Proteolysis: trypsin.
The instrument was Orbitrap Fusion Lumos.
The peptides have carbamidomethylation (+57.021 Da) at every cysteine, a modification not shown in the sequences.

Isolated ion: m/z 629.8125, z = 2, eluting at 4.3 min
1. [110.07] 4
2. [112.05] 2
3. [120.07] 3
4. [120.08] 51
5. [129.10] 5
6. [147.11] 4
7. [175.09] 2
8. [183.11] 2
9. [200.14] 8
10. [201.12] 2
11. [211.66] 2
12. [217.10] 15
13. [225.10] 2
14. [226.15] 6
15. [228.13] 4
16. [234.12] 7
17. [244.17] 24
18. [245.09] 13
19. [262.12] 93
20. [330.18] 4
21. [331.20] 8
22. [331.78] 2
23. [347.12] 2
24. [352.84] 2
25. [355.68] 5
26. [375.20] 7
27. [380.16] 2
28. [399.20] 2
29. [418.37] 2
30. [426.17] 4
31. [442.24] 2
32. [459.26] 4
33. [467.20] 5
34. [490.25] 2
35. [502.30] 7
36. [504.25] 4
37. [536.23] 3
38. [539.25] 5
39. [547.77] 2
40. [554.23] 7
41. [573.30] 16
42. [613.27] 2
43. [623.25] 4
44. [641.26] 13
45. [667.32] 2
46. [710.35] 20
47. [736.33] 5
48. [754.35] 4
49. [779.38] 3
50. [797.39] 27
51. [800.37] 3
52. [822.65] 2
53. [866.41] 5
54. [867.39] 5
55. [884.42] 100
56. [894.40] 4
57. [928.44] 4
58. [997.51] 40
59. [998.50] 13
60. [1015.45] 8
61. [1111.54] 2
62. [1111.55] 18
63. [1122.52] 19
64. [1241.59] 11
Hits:
1. FNISSHNQSPK - low
2. FNLSSHNQSPK - low
These differ only by I and L, which have the same mass.
Fragment matches, assuming the first: 147.11 y1, 244.17 y2, 331.20 y3, 459.26 y4, 573.30 y5, 710.35 y6, 355.68 y6(2+), 797.39 y7, 399.20 y7(2+), 884.42 y8, 997.51 y9, 1111.55 y10, 262.12 b2, 375.20 b3, 800.37 b7, 928.44 b8, 1015.45 b9, 129.10 y1-H2O, 226.15 y2-H2O, 779.38 y7-H2O, 866.41 y8-H2O, 867.39 y8-NH3, 490.25 y9-H2O(2+), 547.77 y10-NH3(2+), 245.09 b2-NH3, 234.12 a2, 183.11 internal IS-H2O, 200.14 internal NI-CO, 201.12 internal IS, 225.10 internal SH, 228.13 internal NI, 380.16 internal HNQ, 426.17 internal SSHN, 467.20 internal SHNQ, 110.07 imm H, 120.08 imm F